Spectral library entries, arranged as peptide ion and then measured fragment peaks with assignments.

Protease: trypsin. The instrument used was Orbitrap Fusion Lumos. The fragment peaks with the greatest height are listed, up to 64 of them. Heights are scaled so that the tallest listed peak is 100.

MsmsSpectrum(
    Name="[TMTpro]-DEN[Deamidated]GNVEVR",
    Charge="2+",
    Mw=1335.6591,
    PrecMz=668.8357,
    mz=[172.42, 175.12, 226.81, 226.83, 230.17, 274.19, 359.03, 361.03, 375.70, 395.87, 417.77, 420.24, 477.14, 549.28, 567.29, 632.25, 664.31, 673.36, 742.38, 770.38, 788.39, 835.38, 917.43, 934.45, 1063.49, 1107.50, 1155.92, 1163.52, 1164.53, 1175.53, 1177.53, 1179.54, 1180.37, 1181.55, 1210.55, 1227.99],
    abundance=[4, 15, 11, 44, 4, 33, 5, 5, 4, 4, 4, 11, 5, 6, 5, 4, 23, 100, 9, 10, 13, 14, 29, 8, 11, 6, 5, 9, 11, 15, 19, 19, 4, 64, 6, 5],
    assignment=["", "y1", "", "", "", "y2", "", "", "", "", "", "b1", "", "b2", "", "", "b3", "y6", "", "y7-H2O", "y7", "b5", "y8", "b6", "b7", "", "", "", "", "", "", "", "", "", "", ""]
)
Est. probability: 0.99

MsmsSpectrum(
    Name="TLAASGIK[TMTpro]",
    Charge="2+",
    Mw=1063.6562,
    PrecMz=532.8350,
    mz=[143.08, 167.06, 185.13, 187.14, 215.14, 221.08, 225.04, 226.81, 226.83, 230.17, 239.09, 269.12, 286.18, 299.06, 301.19, 305.21, 339.20, 341.18, 354.21, 355.20, 357.21, 372.22, 381.24, 388.29, 404.25, 404.28, 412.22, 420.24, 430.23, 450.32, 451.32, 465.25, 483.26, 501.27, 564.40, 621.42, 690.45, 708.46, 718.44, 745.53, 761.48, 779.49, 832.52, 850.53],
    abundance=[4, 5, 4, 66, 56, 5, 9, 6, 6, 6, 14, 4, 33, 9, 2, 4, 2, 3, 3, 2, 4, 2, 2, 2, 1, 1, 3, 3, 1, 2, 100, 2, 4, 1, 21, 42, 3, 56, 1, 1, 3, 26, 3, 23],
    assignment=["internal AA", "", "internal LA", "a2", "b2", "", "", "", "", "", "", "", "b3", "", "", "cleaved tag", "b4-H2O", "", "", "", "b4", "", "y5-H2O²⁺", "", "", "", "", "", "", "", "y1", "", "b6-H2O", "b6", "y2", "y3", "y4-H2O", "y4", "", "", "y5-H2O", "y5", "y6-H2O", "y6"]
)
Est. probability: 0.99